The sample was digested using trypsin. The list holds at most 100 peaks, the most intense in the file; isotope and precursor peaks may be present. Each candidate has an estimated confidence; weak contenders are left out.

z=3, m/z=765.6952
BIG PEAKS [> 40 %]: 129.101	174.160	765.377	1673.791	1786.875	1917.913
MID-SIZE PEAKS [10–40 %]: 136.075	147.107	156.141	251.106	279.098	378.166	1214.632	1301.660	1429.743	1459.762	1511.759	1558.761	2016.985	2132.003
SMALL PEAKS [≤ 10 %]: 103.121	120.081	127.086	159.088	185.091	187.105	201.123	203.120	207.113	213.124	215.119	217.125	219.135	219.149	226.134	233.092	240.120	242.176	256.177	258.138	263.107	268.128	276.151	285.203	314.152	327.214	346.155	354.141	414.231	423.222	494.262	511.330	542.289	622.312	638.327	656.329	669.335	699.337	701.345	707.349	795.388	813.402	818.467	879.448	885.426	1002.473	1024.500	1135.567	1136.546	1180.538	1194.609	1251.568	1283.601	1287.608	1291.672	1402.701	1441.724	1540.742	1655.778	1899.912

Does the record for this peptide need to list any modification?
No, none.

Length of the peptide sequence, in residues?
Number of residues: 19.

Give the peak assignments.
imm. F at 120.081, y1-H2O at 129.101, imm. Y at 136.075, int. SP at 185.091, a2 at 251.106, y2 at 276.151, b2 at 279.098, b3 at 378.166, y3 at 423.222, y4 at 494.262, y5 at 622.312, y15-NH3²⁺ at 885.426, y10 at 1214.632, y11 at 1301.660, y13-H2O at 1540.742, y13 at 1558.761, y15 at 1786.875, y16-H2O at 1899.912, y16 at 1917.913, y17 at 2016.985, y18 at 2132.003

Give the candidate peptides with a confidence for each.
YDVMIDEQSPRPNQQAFEK (very strong, 99%)